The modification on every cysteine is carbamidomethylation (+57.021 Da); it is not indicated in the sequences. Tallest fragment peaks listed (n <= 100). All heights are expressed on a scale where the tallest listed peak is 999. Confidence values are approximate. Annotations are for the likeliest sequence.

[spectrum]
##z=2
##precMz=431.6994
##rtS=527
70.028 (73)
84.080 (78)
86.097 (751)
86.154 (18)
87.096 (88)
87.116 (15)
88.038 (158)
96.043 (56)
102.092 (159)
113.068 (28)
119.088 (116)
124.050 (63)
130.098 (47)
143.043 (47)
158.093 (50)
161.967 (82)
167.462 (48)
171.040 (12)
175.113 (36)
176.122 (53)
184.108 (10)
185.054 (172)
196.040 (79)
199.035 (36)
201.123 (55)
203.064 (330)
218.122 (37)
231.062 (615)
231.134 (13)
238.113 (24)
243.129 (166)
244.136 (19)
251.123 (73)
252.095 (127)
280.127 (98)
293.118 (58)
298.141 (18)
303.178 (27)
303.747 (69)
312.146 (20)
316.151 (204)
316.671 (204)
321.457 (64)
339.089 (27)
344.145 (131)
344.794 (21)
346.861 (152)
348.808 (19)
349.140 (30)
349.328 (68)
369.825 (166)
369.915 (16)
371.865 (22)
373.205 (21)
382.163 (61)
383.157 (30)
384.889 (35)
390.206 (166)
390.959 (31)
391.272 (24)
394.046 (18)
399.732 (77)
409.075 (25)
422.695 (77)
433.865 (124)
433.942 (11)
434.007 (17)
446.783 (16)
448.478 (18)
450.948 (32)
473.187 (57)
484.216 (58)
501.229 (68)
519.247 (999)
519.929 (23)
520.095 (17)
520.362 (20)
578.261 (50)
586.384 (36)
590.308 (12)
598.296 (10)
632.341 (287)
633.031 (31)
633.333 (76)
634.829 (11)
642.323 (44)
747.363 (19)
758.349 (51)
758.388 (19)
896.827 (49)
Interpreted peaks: 303.178 y2 +QR, 390.206 y3 +S, 519.247 y4 +E, 632.341 y5 +L, 316.671 y5^2, 747.363 y6 +D, 231.062 b2 +DD, 344.145 b3 +L, 473.187 b4 +E, 158.093 y1-17, 251.123 y4-18^2, 88.038 a1, 203.064 a2, 316.151 a3, 422.695 prec-18^2, 86.097 immonium L/I
Top hit: DDLESQR
P(correct): 0.95
Lower-ranked matches: -
Precursor mass error: +1.6 ppm | Explained intensity: 53% | Measured neutral mass: 861.384 Da | Order taken from the database: Q6-R7

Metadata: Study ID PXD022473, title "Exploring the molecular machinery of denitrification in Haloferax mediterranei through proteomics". Sample source (organism): Haloferax mediterranei ATCC 33500. The sample: strain: R-4 (ATCC 33500); material: membrane fraction (detergent micelles); genotype: wild type; treatment: anaerobic with 50 mM nitrate (denitrifying); time: 6 days anaerobic incubation; medium: 20% salt water with 0.5% yeast extract; extract: Triton X-100 solubilised membrane proteins; method: reversed-phase peptide LC, positive ESI QTOF, Auto MS/MS. The enzyme used for digestion was trypsin. The technique used to fragment the peptides was CID.